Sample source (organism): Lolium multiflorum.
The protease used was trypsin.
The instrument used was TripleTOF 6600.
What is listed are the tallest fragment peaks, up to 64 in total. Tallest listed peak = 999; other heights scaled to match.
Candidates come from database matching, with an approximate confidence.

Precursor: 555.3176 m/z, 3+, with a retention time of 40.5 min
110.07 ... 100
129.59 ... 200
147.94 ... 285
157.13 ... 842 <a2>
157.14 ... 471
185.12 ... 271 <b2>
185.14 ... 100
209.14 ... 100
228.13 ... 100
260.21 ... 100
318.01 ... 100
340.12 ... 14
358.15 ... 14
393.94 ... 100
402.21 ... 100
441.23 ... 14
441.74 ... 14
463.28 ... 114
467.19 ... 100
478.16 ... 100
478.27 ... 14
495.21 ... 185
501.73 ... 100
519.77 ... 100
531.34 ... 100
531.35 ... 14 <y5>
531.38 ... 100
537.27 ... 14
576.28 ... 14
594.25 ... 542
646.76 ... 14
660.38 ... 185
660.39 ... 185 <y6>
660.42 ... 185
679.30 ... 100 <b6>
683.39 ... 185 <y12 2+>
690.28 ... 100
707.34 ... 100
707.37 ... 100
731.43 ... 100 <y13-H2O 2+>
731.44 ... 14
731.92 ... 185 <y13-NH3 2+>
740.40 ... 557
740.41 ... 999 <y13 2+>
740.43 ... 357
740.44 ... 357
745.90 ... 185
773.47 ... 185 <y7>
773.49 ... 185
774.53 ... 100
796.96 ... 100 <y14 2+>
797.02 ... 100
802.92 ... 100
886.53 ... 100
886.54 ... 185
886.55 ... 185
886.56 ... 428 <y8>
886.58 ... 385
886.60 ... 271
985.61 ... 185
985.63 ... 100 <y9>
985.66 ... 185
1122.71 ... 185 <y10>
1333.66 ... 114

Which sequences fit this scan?
ALNDQHVLLEGTLLK (confidence 0.99)

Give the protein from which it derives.
Fructose-bisphosphate aldolase (QYE76_057185, A0AAD8WNU3), residues 211 to 225.

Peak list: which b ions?
b2 and b6.